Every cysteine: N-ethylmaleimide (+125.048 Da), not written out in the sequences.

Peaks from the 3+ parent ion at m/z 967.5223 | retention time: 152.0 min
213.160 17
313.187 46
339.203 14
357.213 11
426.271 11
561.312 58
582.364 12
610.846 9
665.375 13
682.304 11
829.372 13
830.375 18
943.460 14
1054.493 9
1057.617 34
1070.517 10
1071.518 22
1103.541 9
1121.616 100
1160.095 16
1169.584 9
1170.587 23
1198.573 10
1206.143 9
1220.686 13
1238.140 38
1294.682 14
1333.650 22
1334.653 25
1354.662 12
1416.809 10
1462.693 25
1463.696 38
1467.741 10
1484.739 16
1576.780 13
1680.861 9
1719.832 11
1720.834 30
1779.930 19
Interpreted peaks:
665.38: y5+
1121.62: y9+
561.31: y9++
1220.69: y10+
610.85: y10++
1416.81: y12+
1160.10: y20++
1238.14: y22++
1294.68: y23++
313.19: b3+
426.27: b4+
582.36: b6+
1484.74: b14+
1680.86: b16+
1779.93: b17+
1057.62: y9-CH4SO+
1206.14: y22-CH4SO++
213.16: int VI
Match: LAQLGVITYGHEDSPVVPM(ox)LVYLFSK(+8) - fairly high, 90%
Monoisotopic mass: 2899.5285 Da
Error: +5.7 ppm
Cleavages seen: 7 of 25
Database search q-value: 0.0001
Protein match: serine C-palmitoyltransferase (lace, Q9U912)
Location: 499-524
Taxon: Drosophila melanogaster
Order taken from the database: L1-Q3, G5-V6, I7-S14, P15-V16, P18-V21, Y22-K26

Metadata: Taxonomy: Drosophila melanogaster. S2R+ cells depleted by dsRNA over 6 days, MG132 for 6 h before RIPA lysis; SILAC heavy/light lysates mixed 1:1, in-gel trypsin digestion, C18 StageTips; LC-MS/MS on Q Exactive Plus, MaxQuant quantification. Conditions of this sample: strain: S2R+; material: cells; silac mix: Hakai knockdown (heavy) vs lacZ control knockdown (light), forward. The proteins underwent trypsin digestion. Acquisition details: instrument Q Exactive Plus, fragmentation HCD.